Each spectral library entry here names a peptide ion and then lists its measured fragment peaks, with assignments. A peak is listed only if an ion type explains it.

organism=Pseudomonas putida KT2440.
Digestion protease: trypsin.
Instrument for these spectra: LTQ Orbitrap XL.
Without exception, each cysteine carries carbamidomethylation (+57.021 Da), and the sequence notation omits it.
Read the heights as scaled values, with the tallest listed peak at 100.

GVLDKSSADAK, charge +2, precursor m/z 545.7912
84.081	13	imm. K-NH3
86.097	30	imm. L/I
129.102	100	a2
147.113	11	y1
157.097	17	b2
218.150	52	y2
467.744	22	y9^2
578.276	13	y6
706.371	5	y7
821.401	16	y8
873.427	8	b9
934.485	9	y9
Match confidence: 99%